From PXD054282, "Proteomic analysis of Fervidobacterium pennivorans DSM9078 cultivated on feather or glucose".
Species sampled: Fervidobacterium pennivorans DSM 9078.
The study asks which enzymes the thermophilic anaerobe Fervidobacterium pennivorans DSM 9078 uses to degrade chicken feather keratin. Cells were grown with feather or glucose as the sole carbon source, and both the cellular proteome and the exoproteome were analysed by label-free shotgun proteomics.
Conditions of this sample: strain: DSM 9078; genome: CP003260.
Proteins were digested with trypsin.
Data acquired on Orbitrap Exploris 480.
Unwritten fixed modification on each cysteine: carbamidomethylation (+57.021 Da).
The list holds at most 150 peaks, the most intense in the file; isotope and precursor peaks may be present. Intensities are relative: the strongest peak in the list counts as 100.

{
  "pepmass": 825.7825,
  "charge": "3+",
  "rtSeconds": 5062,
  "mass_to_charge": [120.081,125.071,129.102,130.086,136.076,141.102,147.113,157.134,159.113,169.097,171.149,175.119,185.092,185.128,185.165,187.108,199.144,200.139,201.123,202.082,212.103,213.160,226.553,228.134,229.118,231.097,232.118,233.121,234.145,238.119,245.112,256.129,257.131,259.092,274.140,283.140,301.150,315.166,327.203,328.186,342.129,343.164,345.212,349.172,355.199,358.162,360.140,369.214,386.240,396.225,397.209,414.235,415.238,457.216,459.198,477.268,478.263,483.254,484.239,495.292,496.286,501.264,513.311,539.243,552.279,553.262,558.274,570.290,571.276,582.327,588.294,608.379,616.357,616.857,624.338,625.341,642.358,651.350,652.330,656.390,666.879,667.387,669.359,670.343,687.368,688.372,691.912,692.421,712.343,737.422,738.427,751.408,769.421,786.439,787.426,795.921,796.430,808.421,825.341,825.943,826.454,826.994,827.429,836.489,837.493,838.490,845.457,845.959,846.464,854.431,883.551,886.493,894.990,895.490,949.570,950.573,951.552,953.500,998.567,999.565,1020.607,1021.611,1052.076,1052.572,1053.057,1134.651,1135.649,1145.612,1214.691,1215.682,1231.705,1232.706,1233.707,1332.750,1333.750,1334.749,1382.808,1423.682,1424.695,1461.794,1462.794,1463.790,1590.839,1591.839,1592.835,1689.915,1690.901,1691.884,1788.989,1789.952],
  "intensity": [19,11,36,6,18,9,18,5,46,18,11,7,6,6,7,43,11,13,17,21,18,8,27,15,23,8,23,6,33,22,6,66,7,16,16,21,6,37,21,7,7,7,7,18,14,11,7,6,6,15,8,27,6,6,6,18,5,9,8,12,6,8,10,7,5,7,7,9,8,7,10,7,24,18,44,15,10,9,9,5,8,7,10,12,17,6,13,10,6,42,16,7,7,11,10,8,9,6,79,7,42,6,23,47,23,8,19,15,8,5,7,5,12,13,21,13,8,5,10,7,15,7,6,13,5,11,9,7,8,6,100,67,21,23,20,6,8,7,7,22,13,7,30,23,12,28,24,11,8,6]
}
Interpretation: VSSVSNLVVEETPNAIVIFKDSK, very strong, 99%
Calculated monoisotopic mass: 2474.3268 Da
Mass error: -0.5 ppm
Source protein: Iron only hydrogenase large subunit (Ferpe_0857, H9UBS8)
Protein's organism: Fervidobacterium pennivorans
Labelled peaks:
* 120.081 = F immonium
* 129.102 = y1-H2O
* 130.086 = y1-NH3
* 147.113 = y1
* 157.134 = int. AI-CO
* 159.113 = a2
* 169.097 = b2-H2O
* 171.149 = int. VV-CO
* 185.128 = int. AI
* 185.165 = int. LV-CO
* 187.108 = b2
* 199.144 = int. VV
* 200.139 = int. NL-CO
* 201.123 = int. VE-CO
* 202.082 = int. SN
* 212.103 = int. PN
* 213.160 = int. LV
* 228.134 = int. NL
* 229.118 = int. VE
* 231.097 = int. ET
* 234.145 = y2
* 256.129 = b3-H2O
* 257.131 = b3-H2O isotope
* 259.092 = int. EE
* 274.140 = b3
* 283.140 = int. PNA
* 301.150 = int. VSN
* 315.166 = int. SNL
* 327.203 = int. NLV
* 328.186 = int. VVE
* 342.129 = int. EET-H2O
* 349.172 = y3
* 355.199 = b4-H2O
* 358.162 = int. VEE
* 360.140 = int. EET
* 369.214 = y6^2
* 396.225 = int. PNAI
* 414.235 = int. VSNL
* 415.238 = int. VSNL isotope
* 477.268 = y4
* 495.292 = int. PNAIV
* 608.379 = int. PNAIVI
* 616.357 = y11^2
* 616.857 = y11^2 isotope
* 624.338 = y5
* 625.341 = y5 isotope
* 666.879 = y12^2
* 667.387 = y12^2 isotope
* 669.359 = b7-H2O
* 670.343 = b7-NH3
* 687.368 = b7
* 688.372 = b7 isotope
* 737.422 = y6
* 738.427 = y6 isotope
* 786.439 = b8
* 795.921 = y14^2
* 836.489 = y7
* 837.493 = y7 isotope
* 838.490 = y7 2nd isotope
* 845.457 = y15^2
* 845.959 = y15^2 isotope
* 846.464 = y15^2 2nd isotope
* 894.990 = y16^2
* 895.490 = y16^2 isotope
* 949.570 = y8
* 950.573 = y8 isotope
* 1020.607 = y9
* 1021.611 = y9 isotope
* 1052.076 = y19^2
* 1052.572 = y19^2 isotope
* 1134.651 = y10
* 1135.649 = y10 isotope
* 1214.691 = y11-NH3
* 1231.705 = y11
* 1232.706 = y11 isotope
* 1233.707 = y11 2nd isotope
* 1332.750 = y12
* 1333.750 = y12 isotope
* 1334.749 = y12 2nd isotope
* 1461.794 = y13
* 1462.794 = y13 isotope
* 1463.790 = y13 2nd isotope
* 1590.839 = y14
* 1591.839 = y14 isotope
* 1592.835 = y14 2nd isotope
* 1689.915 = y15
* 1788.989 = y16